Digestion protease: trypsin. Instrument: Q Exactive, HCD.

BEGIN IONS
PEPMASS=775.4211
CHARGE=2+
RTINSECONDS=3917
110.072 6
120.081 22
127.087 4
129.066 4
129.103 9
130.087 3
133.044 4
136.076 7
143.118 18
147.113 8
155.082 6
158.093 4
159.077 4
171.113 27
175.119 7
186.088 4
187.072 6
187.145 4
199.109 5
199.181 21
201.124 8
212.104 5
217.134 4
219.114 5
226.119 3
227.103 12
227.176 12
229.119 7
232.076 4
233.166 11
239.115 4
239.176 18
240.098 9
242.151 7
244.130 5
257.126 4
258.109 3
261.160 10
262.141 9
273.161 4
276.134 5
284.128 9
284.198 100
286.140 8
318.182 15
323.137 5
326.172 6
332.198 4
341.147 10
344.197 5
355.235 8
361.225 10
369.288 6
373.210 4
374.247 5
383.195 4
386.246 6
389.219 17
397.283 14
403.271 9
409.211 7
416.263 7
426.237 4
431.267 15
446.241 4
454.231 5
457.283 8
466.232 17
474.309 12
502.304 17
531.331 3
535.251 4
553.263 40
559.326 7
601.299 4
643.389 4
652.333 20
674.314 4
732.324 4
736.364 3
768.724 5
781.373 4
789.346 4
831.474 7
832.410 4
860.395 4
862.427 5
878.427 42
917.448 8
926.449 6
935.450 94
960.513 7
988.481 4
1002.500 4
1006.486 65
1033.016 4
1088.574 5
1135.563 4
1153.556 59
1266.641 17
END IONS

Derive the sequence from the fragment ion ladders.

Precursor neutral mass is 1548.828 Da (m/z 775.4211, charge state 2+).

Start at 19.018 (water plus a proton) and follow the y series from the C-terminus:
y1 147.113: +128.095 = K
y2 262.141: +115.028 = D
y3 409.211: +147.070 = F
y4 466.232: +57.021 = G
y5 553.263: +87.031 = S
y6 652.333: +99.070 = V
y7 781.373: +129.040 = E
y8 878.427: +97.054 = P
y9 935.450: +57.023 = G
y10 1006.486: +71.036 = A
y11 1153.556: +147.070 = F
y12 1266.641: +113.085 = L/I
MH+ - last y ion: 283.19 = an unassigned stretch

b ladder, read from the N-terminal end, beginning with a proton (1.007):
b2 171.113: +170.106 = a gap that may be A + V, or G + L/I (this step gives no order)
b3 284.198: +113.085 = L/I
b4 397.283: +113.085 = L/I

From these steps alone: <gap 170.106>LLFAGPEVSGFDK. Leu and Ile weigh the same, so both are written L.

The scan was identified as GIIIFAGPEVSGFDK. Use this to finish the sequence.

170.106 = GI (calculated 170.106)
Peptide mass: 1548.819 Da (calculated).

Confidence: highly likely, 90%
Ions assigned:
ion	m/z
b3	284.198
y9	935.450
y10	1006.486
y11	1153.556
y8	878.427
y5	553.263
b2	171.113
imm(F)	120.081
internal II-CO	199.181
y6	652.333
a2	143.118
internal IFAG	389.219
y12	1266.641
y4	466.232
b4	397.283
internal II	227.176
internal PE	227.103
internal IF-CO	233.166
internal IF	261.160
y2	262.141
y1-H2O	129.103
y1	147.113
internal EV-CO	201.124
y9-H2O	917.448
internal EV	229.119
y3	409.211
internal PEV	326.172
internal GP	155.082
a4	369.288
internal FAG	276.134
y2-H2O	244.130
internal IIF	374.247
internal FA	219.114
internal PE-CO	199.109
y7	781.373
internal AG	129.066
internal IFA	332.198
internal GP-CO	127.087
y10-H2O	988.481
y5-H2O	535.251
internal GPEV	383.195
internal AGP	226.119
y1-NH3	130.087